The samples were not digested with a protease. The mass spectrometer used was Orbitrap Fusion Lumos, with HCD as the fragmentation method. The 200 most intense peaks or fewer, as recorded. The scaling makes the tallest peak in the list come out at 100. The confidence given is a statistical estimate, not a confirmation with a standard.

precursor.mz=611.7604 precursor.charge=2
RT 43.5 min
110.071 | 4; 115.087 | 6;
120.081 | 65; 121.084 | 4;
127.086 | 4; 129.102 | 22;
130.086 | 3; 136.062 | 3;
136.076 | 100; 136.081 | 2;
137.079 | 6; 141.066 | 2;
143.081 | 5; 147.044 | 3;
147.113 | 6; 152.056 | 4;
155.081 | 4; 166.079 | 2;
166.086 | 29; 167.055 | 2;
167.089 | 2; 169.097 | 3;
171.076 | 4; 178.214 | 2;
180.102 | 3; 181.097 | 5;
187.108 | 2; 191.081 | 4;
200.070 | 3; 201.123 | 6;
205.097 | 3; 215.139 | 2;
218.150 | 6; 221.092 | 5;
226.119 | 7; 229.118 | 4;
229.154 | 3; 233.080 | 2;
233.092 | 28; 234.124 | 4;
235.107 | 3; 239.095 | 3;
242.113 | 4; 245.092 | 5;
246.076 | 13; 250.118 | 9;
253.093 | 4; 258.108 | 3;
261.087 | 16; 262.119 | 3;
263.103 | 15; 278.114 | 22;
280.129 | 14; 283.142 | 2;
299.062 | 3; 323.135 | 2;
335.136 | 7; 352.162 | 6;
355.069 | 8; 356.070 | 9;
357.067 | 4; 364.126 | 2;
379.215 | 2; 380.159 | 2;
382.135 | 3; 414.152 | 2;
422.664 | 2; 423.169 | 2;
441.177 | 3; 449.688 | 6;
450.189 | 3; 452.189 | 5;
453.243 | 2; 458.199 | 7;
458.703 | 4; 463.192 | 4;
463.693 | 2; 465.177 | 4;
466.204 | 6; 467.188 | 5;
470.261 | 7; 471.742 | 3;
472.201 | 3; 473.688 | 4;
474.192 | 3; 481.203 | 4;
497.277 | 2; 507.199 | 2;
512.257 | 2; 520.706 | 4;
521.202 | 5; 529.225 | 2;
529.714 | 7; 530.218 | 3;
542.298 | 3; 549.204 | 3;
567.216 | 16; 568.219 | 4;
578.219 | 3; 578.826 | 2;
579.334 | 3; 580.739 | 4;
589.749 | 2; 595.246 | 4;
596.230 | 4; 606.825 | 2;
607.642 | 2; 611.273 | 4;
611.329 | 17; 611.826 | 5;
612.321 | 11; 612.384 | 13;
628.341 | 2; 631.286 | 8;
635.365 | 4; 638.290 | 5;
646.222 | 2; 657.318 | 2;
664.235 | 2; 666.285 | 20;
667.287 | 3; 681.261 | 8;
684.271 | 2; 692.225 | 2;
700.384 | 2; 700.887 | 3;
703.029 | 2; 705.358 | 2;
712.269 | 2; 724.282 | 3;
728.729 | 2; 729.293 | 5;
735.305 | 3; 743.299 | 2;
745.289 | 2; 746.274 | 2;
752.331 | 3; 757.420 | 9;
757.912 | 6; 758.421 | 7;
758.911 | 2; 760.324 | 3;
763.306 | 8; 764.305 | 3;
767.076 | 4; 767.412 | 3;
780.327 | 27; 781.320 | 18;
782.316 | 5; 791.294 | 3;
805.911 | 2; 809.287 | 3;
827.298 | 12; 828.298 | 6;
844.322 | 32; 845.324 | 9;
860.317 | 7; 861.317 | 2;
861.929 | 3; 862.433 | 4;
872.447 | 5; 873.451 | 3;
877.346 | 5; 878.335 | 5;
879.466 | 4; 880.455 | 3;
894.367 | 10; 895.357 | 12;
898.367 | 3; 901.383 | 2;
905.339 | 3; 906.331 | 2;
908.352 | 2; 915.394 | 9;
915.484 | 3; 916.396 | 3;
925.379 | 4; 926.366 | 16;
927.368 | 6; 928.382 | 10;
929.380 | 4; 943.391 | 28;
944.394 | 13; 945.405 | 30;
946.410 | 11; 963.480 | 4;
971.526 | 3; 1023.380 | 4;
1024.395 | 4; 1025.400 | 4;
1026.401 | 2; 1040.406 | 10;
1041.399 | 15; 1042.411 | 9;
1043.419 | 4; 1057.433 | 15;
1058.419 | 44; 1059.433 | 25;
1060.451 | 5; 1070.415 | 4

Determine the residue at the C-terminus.
The residue is phenylalanine (F).

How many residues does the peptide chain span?
Residue count: 10.

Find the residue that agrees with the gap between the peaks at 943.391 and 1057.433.
The two peaks differ by 114.042; this matches asparagine (N), residue mass 114.043.

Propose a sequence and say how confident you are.
YNGQEHDVNF
Estimated probability: 0.99
Lower-ranked matches: n/a

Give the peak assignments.
H immonium at 110.07 | F immonium at 120.08 | F immonium 13C at 121.08 | Y immonium at 136.08 | Y immonium 13C at 137.08 | y1 at 166.09 | y1 13C at 167.09 | a2 at 250.12 | int. HD at 253.09 | int. QE at 258.11 | b2-NH3 at 261.09 | y2-H2O at 262.12 | y2-NH3 at 263.10 | b2 at 278.11 | y2 at 280.13 | b3 at 335.14 | int. HDV at 352.16 | int. EHD-H2O at 364.13 | int. EHD at 382.14 | b7-NH3(2+) at 414.15 | b7(2+) at 422.66 | int. GQEH at 452.19 | b4 at 463.19 | int. HDVN at 466.20 | b8(2+) at 472.20 | int. EHDV at 481.20 | b9-NH3(2+) at 520.71 | b9(2+) at 529.23 | y5 at 631.29 | b6-NH3 at 712.27 | b6 at 729.29 | y6-NH3 at 743.30 | y6 at 760.32 | b7-NH3 at 827.30 | b7-NH3 13C at 828.30 | b7 at 844.32 | b7 13C at 845.32 | a8 at 915.39 | a8 13C at 916.40 | b8-H2O at 925.38 | b8-NH3 at 926.37 | b8-NH3 13C at 927.37 | y8-NH3 at 928.38 | y8-NH3 13C at 929.38 | b8 at 943.39 | b8 13C at 944.39 | y8 at 945.41 | y8 13C at 946.41 | b9-NH3 at 1040.41 | b9 at 1057.43

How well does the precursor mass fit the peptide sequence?
m/z (calc) = 611.7598; error = +1.0 ppm.

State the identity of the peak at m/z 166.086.
m/z 166.086 is y1: the last residue (F), charge 1+.

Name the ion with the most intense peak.
That's Y immonium at m/z 136.076, in other words the immonium ion of tyrosine.